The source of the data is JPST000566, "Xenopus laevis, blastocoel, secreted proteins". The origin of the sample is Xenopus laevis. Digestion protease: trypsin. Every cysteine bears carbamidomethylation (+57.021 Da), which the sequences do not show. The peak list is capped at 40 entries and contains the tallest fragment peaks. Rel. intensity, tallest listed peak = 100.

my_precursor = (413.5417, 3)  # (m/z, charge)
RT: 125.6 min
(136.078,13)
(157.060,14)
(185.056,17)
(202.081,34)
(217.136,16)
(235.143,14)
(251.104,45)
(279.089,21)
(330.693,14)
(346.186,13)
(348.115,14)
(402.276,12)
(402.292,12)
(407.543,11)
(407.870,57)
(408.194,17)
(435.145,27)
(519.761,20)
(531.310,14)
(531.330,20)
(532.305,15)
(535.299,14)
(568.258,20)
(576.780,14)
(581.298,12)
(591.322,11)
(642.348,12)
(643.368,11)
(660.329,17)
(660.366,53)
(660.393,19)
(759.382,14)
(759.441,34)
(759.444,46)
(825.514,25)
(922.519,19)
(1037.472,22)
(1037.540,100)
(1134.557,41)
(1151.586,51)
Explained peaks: y3 +VRK = 402.276, y4 +E = 531.330, y5 +E = 660.366, y5++ = 330.693, y6 +V = 759.441, y7 +Y = 922.519, y8 +D = 1037.540, y9 +N = 1151.586, b2 +SN = 202.081, y5-H2O = 642.348, y5-NH3 = 643.368, y9-NH3 = 1134.557, b2-NH3 = 185.056, prec-H2O+++ = 407.543, prec-NH3+++ = 407.870, immonium Y = 136.078
Candidate peptides:
#1 SNDYVEEVRK: confident
Molecular formula: C52H83N15O20 | Precursor error: +7.6 ppm | Intensity explained: 52% | Bond coverage: 7 of 9 | Order not shown by the fragments: V8-K10